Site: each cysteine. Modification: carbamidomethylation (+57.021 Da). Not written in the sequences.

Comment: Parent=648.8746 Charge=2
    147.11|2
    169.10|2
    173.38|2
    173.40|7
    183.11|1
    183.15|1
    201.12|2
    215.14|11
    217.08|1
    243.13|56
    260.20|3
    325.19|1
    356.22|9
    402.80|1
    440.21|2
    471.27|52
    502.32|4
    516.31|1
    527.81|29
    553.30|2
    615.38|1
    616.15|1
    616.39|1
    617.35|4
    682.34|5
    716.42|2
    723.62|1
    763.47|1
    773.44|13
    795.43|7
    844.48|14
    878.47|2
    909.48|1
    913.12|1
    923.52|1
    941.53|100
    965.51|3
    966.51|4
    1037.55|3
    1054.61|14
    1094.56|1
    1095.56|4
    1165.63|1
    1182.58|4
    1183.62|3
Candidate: LELPAGVDIEIK
Probability correct: 0.99
Modifications: none | Chemical formula: C59H101N13O19 | Monoisotopic mass: 1295.7337 Da | Explained intensity: 86% | Bond coverage: 9 of 11 | Precursor neutral mass: 1295.735 Da
Assigned peaks:
147.11,y1
169.10,internal-PA
215.14,a2
243.13,b2
260.20,y2
325.19,internal-PAGV
356.22,b3
440.21,internal-PAGVD
471.27,y9^2
502.32,y4
527.81,y10^2
617.35,y5
716.42,y6
773.44,y7
795.43,b8
844.48,y8
923.52,y9-H2O
941.53,y9
1037.55,b10
1054.61,y10

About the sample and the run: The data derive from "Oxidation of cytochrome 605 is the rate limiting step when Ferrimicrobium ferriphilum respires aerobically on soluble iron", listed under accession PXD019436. Sample organism: Ferrimicrobium acidiphilum DSM 19497. Conditions of this sample: run type: fraction series; strain: DSM 19497; material: cells; fraction: basic reverse phase fraction 09. Proteins were proteolysed with trypsin. The peptide ions were fragmented by HCD; the mass spectrometer was Orbitrap Fusion.